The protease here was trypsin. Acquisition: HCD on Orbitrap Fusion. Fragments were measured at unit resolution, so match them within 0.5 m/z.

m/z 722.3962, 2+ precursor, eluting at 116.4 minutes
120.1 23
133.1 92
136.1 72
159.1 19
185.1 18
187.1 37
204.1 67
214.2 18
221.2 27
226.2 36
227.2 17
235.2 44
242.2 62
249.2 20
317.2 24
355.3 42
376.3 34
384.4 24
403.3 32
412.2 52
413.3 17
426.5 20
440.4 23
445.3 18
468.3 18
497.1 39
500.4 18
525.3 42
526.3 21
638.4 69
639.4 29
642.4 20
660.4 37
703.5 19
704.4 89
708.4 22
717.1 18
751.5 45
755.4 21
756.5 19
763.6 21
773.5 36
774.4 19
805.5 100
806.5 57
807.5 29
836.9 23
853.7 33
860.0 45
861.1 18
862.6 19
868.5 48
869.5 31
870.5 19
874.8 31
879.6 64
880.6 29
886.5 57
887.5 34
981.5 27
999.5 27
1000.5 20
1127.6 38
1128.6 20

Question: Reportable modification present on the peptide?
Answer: None.

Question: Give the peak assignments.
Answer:
ion	m/z
y1	133.1
y2	204.1
b8	886.5
b8-18	868.5
b10	1127.6
b6	660.4
b7	773.5
b8 13C	887.5
b8-18 13C	869.5
b9	999.5
a2	221.2
b9-18	981.5
y3	317.2
b7-18	755.4
b10 13C	1128.6
b9 13C	1000.5
b6-18	642.4
b2	249.2
b7 13C	774.4
y4	445.3

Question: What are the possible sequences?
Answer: FTPQGEILLQLAN
Conf.: 0.99

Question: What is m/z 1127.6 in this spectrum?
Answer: m/z 1127.6 is b10: the first 10 residues (FTPQGEILLQ), charge 1+.

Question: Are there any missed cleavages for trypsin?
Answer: Zero.

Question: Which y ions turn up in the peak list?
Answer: y1, y2, y3 and y4.